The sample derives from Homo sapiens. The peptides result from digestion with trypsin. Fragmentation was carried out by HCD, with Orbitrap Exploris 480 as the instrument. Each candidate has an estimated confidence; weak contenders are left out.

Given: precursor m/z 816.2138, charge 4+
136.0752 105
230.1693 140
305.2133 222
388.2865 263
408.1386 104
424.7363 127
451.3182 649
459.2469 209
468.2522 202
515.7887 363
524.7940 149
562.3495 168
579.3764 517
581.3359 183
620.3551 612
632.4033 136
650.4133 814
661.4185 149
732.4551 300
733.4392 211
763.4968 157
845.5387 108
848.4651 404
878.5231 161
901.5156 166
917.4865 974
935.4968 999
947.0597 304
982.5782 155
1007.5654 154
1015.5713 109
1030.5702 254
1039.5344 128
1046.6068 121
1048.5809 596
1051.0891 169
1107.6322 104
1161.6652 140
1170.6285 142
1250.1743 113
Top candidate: (tmtpro)-SLDLDSIIAEVK(tmtpro)AQYEDIAQK(tmtpro)
Match confidence: very high, 99%
Modified residues: a TMTpro tag on the N-terminus, a TMTpro tag on K12 and a TMTpro tag on K21
Precursor error: -2.0 ppm
Explained intensity: 83%
Cleavages seen: 17 of 20
Explained peaks: imm. Y 136.0752, whole tag 305.2133, internal YED 408.1386, y1+ 451.3182, y2-NH3+ 562.3495, y2+ 579.3764, b3+ 620.3551, y3-H2O+ 632.4033, y3+ 650.4133, internal EVK(tmtpro) 661.4185, internal AEVK(tmtpro) 732.4551, b4+ 733.4392, y4+ 763.4968, b5+ 848.4651, y5+ 878.5231, y10++ 901.5156, b6-H2O+ 917.4865, b6+ 935.4968, b12++ 947.0597, b13++ 982.5782, y6+ 1007.5654, y12++ 1015.5713, b7-H2O+ 1030.5702, b14++ 1046.6068, b7+ 1048.5809, y13++ 1051.0891, y14++ 1107.6322, b8+ 1161.6652, y7+ 1170.6285, b17++ 1250.1743